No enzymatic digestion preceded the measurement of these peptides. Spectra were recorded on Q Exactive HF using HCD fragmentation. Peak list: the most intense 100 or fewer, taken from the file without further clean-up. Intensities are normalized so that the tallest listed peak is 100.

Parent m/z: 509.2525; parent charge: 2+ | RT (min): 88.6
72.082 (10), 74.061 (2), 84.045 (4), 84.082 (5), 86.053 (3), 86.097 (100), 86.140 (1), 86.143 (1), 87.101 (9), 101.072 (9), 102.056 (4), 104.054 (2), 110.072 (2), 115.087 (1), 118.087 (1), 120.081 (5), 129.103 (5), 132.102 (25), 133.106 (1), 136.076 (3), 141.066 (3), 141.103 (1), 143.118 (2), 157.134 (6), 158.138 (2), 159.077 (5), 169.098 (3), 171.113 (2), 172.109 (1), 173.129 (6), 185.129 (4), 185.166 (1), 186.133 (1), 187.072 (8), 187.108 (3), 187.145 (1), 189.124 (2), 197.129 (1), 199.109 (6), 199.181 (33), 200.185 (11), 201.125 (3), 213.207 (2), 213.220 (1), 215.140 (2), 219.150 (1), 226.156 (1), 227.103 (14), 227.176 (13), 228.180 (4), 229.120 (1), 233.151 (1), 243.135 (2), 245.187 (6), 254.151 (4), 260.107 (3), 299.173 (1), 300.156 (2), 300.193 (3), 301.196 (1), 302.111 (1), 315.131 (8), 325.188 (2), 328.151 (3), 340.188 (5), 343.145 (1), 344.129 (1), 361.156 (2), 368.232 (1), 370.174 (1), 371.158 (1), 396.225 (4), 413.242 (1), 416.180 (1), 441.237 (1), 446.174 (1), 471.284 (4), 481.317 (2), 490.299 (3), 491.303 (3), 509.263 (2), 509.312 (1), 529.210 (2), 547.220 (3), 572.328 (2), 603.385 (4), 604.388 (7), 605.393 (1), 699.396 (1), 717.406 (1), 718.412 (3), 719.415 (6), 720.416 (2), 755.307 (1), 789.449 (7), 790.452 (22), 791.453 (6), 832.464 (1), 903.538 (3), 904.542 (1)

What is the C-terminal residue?
Leucine or isoleucine (L/I).

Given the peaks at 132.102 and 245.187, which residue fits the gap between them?
Gap 113.085: leucine or isoleucine (L/I), residue mass 113.084.

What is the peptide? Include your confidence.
{"GEQMTPELL": "99%"}

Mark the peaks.
74.06	Imm-T
84.05	Imm-E-H2O
86.10	Imm-L/I
87.10	Imm-L/I M+1
101.07	Imm-Q
102.06	Imm-E
104.05	Imm-M
132.10	y1
133.11	y1 M+1
159.08	a2
187.07	b2
245.19	y2
315.13	b3
328.15	internal TPE
340.19	internal PEL
343.15	internal QMT-H2O
361.16	internal QMT
441.24	internal TPEL
446.17	b4
471.28	y4
529.21	b5-H2O
547.22	b5
572.33	y5
755.31	b7-H2O
Probably mixed in: LLADLTRTL [z=2] - b2 227.18, y2 233.15, b4 413.24, y4 490.30, y5 603.39, y6 718.41, y7 789.45